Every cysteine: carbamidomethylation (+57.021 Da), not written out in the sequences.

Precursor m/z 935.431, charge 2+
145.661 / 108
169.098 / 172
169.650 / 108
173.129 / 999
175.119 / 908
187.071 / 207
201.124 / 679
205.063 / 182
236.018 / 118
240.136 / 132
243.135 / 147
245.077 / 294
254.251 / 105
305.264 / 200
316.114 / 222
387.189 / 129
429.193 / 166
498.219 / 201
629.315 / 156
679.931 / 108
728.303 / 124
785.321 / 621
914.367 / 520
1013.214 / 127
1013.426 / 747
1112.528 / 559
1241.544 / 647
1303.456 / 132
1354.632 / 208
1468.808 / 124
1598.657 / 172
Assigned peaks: 173.129 -> a2; 175.119 -> y1; 187.071 -> int(AD); 201.124 -> b2; 243.135 -> int(EL); 245.077 -> int(DE); 316.114 -> int(ADE); 387.189 -> b4; 498.219 -> b5-H2O; 629.315 -> b6; 728.303 -> y5; 785.321 -> y6; 914.367 -> y7; 1013.426 -> y8; 1241.544 -> y10; 1354.632 -> y11
Likeliest peptide: SLADELEVVEGM[Dioxidation]QFDR
Match probability: 0.80

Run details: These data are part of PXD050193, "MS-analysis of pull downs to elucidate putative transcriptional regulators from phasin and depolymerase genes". Sample source (organism): Cupriavidus necator H16. Recorded for this sample: strain: Re2058/pCB113 (derived from H16); material: promoter pull-down eluate from crude protein extract; medium: mineral salts medium with canola oil and urea; treatment: promoter DNA pull-down. Enzymatic digestion was performed using trypsin. The experiment used Q Exactive HF as its mass spectrometer. The software merged each recognised isotope cluster into one peak at charge 1.